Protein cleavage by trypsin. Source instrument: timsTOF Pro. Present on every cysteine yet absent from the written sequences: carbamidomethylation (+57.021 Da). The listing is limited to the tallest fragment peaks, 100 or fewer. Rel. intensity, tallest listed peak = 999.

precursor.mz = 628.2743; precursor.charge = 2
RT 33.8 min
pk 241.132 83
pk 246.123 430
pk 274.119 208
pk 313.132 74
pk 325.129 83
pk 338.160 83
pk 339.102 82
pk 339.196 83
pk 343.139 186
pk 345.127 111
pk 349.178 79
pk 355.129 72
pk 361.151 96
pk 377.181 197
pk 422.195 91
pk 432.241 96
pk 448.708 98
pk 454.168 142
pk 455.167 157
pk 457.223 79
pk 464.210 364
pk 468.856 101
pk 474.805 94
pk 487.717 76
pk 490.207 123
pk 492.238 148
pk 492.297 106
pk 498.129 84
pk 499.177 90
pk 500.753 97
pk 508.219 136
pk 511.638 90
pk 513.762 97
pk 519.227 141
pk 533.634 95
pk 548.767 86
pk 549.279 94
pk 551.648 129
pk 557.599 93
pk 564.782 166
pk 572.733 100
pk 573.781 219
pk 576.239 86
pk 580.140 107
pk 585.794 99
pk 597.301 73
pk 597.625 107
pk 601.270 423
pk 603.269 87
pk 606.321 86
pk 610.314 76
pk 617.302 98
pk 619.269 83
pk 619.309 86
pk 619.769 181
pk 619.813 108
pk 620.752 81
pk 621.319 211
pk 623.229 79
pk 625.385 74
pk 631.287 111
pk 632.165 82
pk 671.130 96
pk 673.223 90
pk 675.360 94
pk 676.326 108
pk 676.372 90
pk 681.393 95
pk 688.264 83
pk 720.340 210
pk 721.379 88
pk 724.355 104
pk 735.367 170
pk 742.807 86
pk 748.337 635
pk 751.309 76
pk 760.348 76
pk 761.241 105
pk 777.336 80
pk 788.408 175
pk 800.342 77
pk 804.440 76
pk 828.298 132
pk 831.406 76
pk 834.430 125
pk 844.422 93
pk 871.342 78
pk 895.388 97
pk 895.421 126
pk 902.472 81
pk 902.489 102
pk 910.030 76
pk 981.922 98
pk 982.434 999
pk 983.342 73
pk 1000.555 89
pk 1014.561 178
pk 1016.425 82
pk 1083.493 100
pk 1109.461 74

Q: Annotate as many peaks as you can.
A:
* 246.123 = a2
* 274.119 = b2
* 343.139 = b3-H2O
* 361.151 = b3
* 455.167 = internal HGME
* 464.210 = y4
* 490.207 = b4-H2O
* 508.219 = b4
* 519.227 = internal SFFH
* 601.270 = y5
* 619.269 = parent-H2O++
* 619.769 = parent-NH3++
* 748.337 = y6
* 982.434 = y8

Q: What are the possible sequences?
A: {"CISFFHGMEK": "almost certain, 99%"}

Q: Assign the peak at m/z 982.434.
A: The peak at m/z 982.434 is the ion y8, which here means the last 8 residues (SFFHGMEK), charge 1+.